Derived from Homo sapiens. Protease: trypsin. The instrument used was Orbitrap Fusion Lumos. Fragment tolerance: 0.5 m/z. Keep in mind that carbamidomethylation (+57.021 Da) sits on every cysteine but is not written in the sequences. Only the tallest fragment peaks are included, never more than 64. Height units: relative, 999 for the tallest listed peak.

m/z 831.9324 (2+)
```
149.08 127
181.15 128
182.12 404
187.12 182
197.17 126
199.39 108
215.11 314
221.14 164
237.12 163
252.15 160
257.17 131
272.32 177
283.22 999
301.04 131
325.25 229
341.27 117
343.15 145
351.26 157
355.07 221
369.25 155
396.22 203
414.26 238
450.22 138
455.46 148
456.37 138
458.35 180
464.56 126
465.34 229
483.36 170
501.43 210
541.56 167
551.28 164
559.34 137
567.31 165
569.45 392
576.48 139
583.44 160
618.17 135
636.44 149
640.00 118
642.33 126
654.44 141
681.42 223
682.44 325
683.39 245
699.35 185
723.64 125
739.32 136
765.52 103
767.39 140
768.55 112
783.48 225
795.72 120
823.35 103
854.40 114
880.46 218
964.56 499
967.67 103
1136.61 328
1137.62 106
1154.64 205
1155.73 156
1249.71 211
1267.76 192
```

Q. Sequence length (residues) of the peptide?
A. It has 17 residues.

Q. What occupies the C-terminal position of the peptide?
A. Tyrosine (Y).

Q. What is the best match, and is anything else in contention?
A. AGLTASPTPPSSSIITY (secure, 99%)

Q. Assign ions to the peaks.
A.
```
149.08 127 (?)
181.15 128 (?)
182.12 404 (y1)
187.12 182 (?)
197.17 126 (?)
199.39 108 (?)
215.11 314 (?)
221.14 164 (?)
237.12 163 (?)
252.15 160 (?)
257.17 131 (?)
272.32 177 (?)
283.22 999 (y2)
301.04 131 (?)
325.25 229 (b4-H2O)
341.27 117 (?)
343.15 145 (b4)
351.26 157 (?)
355.07 221 (?)
369.25 155 (?)
396.22 203 (y3)
414.26 238 (b5)
450.22 138 (?)
455.46 148 (?)
456.37 138 (?)
458.35 180 (?)
464.56 126 (?)
465.34 229 (?)
483.36 170 (b6-H2O)
501.43 210 (b6)
541.56 167 (?)
551.28 164 (?)
559.34 137 (?)
567.31 165 (?)
569.45 392 (?)
576.48 139 (?)
583.44 160 (?)
618.17 135 (?)
636.44 149 (?)
640.00 118 (?)
642.33 126 (?)
654.44 141 (?)
681.42 223 (b8-H2O)
682.44 325 (?)
683.39 245 (y6)
699.35 185 (b8)
723.64 125 (?)
739.32 136 (?)
765.52 103 (?)
767.39 140 (?)
768.55 112 (?)
783.48 225 (?)
795.72 120 (?)
823.35 103 (?)
854.40 114 (?)
880.46 218 (?)
964.56 499 (y9)
967.67 103 (?)
1136.61 328 (b13-H2O)
1137.62 106 (b13-H2O iso1)
1154.64 205 (b13)
1155.73 156 (b13 iso1)
1249.71 211 (y12)
1267.76 192 (b14)
```

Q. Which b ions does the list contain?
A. b4, b5, b6, b8, b13 and b14.

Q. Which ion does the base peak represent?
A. m/z 283.22 = y2; the last 2 residues (TY), charge 1+.